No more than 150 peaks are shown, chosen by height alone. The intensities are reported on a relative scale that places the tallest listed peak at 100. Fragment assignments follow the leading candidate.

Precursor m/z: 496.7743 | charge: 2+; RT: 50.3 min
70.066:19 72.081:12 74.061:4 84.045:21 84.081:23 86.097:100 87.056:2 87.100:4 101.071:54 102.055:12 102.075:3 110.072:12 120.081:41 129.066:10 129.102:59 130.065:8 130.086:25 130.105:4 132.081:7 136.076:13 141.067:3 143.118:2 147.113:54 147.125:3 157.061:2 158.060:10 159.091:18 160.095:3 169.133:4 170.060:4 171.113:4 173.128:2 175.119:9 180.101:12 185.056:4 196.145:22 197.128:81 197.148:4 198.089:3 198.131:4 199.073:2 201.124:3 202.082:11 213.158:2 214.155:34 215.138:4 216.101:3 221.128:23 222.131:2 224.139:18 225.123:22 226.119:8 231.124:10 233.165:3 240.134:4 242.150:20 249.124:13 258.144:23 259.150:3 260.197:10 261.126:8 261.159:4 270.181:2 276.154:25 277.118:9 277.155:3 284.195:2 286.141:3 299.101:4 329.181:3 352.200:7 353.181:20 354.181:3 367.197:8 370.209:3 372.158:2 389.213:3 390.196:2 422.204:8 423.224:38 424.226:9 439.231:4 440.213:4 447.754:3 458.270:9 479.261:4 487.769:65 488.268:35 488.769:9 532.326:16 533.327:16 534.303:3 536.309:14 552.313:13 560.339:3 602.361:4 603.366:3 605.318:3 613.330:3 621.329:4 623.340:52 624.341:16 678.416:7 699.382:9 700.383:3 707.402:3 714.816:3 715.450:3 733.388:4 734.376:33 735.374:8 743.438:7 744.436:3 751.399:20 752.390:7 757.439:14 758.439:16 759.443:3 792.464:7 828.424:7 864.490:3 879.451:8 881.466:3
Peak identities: {"147.11": "y1 +K", "276.15": "y2 +E", "423.22": "y3 +F", "536.31": "y4 +L", "623.34": "y5 +S", "751.40": "y6 +Q", "864.49": "y7 +L", "242.15": "b2 +QL", "370.21": "b3 +Q", "129.10": "y1-H2O", "130.09": "y1-NH3", "258.14": "y2-H2O", "733.39": "y6-H2O", "734.38": "y6-NH3", "367.20": "y6-H2O++", "224.14": "b2-H2O", "225.12": "b2-NH3", "352.20": "b3-H2O", "353.18": "b3-NH3", "439.23": "b4-H2O", "440.21": "b4-NH3", "552.31": "b5-H2O", "699.38": "b6-H2O", "828.42": "b7-H2O", "101.07": "a1", "214.16": "a2", "487.77": "precursor-H2O++", "173.13": "internal SL-CO", "201.12": "internal SL", "233.17": "internal LF-CO", "249.12": "internal FE-CO", "261.16": "internal LF", "277.12": "internal FE", "329.18": "internal LQS", "84.05": "immonium E-H2O", "84.08": "immonium K-NH3", "86.10": "immonium L/I", "102.06": "immonium E", "120.08": "immonium F", "87.10": "immonium L/I isotope", "102.08": "a1 isotope", "130.11": "y1-H2O isotope", "259.15": "y2-H2O isotope", "277.16": "y2 isotope", "424.23": "y3 isotope", "488.27": "precursor-H2O++ isotope", "488.77": "precursor-H2O++ 2nd isotope", "624.34": "y5 isotope", "700.38": "b6-H2O isotope", "735.37": "y6-NH3 isotope"}
Interpretation: QLQSLFEK
Conf.: high
Mods: none
Formula: C45H73N11O14
Mass error: +0.2 ppm
Share of listed intensity explained: 64%
From protein: Glutathione peroxidase (100114603, A0A7M7G8T9)
Precursor neutral mass: 991.534 Da

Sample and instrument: The material is from Nasonia vitripennis. Digestion protease: trypsin. Data were collected on Q Exactive HF.